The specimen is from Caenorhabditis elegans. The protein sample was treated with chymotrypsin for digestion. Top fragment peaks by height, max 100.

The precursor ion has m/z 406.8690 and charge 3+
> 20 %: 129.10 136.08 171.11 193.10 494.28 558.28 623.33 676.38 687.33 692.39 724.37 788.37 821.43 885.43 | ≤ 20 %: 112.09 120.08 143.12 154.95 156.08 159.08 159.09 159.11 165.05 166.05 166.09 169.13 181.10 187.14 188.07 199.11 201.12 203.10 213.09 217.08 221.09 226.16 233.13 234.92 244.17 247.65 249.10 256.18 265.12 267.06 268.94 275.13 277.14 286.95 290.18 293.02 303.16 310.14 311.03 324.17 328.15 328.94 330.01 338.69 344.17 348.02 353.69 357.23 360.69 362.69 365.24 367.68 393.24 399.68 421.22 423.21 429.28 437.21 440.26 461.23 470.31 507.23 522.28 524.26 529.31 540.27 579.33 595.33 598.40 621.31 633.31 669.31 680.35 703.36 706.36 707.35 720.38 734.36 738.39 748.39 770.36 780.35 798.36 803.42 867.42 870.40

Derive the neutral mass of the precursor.
1217.585 Da = 3 × (m/z − 1.00728).

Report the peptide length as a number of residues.
Number of residues: 10.

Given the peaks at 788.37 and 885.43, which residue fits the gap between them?
Taking the difference yields 97.06, in agreement with proline (P), residue mass 97.05.

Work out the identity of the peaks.
136.08 immonium Y, 821.43 y7-CH4SO, 885.43 y7, 788.37 y6, 558.28 y4, 724.37 y6-CH4SO, 494.28 y4-CH4SO, 687.33 y5, 623.33 y5-CH4SO, 171.11 b2, 867.42 y7-H2O, 770.36 y6-H2O, 421.22 y3, 310.14 int(PTE-H2O), 669.31 y5-H2O, 621.31 int(PTEHR), 166.05 y1, 357.23 y3-CH4SO, 540.27 y4-H2O, 143.12 a2, 524.26 int(TEHR), 720.38 int(PTEHRV), 328.15 int(PTE), 344.17 y5^2, 265.12 y2, 201.12 y2-CH4SO, 423.21 int(EHR), 522.28 int(EHRV), 393.24 int(HRV), 112.09 immonium R-NH3

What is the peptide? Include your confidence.
LGYPTEHRVM[Oxidation] [confident]

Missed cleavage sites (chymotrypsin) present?
Yes, 1: after L1.

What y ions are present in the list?
y1, y2, y3, y4, y5, y6 and y7.

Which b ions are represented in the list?
b2.